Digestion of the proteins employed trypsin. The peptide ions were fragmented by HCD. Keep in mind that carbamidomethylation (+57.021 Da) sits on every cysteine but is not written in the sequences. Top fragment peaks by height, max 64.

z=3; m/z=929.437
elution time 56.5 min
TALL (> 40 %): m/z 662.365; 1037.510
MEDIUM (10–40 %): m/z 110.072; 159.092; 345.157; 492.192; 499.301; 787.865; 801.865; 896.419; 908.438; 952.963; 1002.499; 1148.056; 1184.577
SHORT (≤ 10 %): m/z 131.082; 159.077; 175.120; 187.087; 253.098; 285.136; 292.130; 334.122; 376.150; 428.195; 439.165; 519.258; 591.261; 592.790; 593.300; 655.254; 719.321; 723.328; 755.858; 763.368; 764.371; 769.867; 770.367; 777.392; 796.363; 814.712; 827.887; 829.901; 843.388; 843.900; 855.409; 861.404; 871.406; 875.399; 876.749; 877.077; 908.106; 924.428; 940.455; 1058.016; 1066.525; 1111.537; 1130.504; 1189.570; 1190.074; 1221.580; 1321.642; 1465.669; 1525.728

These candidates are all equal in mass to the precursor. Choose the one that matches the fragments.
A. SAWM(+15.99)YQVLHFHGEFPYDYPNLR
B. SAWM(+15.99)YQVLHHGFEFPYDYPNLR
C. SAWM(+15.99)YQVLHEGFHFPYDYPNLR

SAWM(+15.99)YQVLHEGFHFPYDYPNLR, listed as C. Matched b and y ions stand at 22 for A, 22 for B and 26 for C.

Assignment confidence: high, 99%
Fragment annotation: 175.120 (y(1)), 499.301 (y(4)), 662.365 (y(5)), 777.392 (y(6)), 940.455 (y(7)), 1037.510 (y(8)), 519.258 (y(8) 2+), 1184.577 (y(9)), 592.790 (y(9) 2+), 1321.642 (y(10)), 1525.728 (y(12)), 763.368 (y(12) 2+), 827.887 (y(13) 2+), 896.419 (y(14) 2+), 952.963 (y(15) 2+), 1002.499 (y(16) 2+), 1066.525 (y(17) 2+), 1148.056 (y(18) 2+), 1221.580 (y(19) 2+), 876.749 (y(20) 3+), 159.077 (b(2)), 345.157 (b(3)), 492.192 (b(4)), 655.254 (b(5)), 1465.669 (b(12)), 801.865 (b(13) 2+), 875.399 (b(14) 2+), 1058.016 (y(17)-NH3 2+), 1189.570 (y(19)-CH4SO 2+), 428.195 (b(4)-CH4SO), 591.261 (b(5)-CH4SO), 719.321 (b(6)-CH4SO), 131.082 (a(2)), 908.106 (precursor-CH4SO 3+), 285.136 (int. FH), 292.130 (int. YQ), 334.122 (int. WM(+15.99)), 376.150 (int. PYD), 439.165 (int. M(+15.99)YQ), 110.072 (imm. H), 159.092 (imm. W), 877.077 (y(20) 3+ 13C), 908.438 (precursor-CH4SO 3+ 13C), 1190.074 (y(19)-CH4SO 2+ 13C)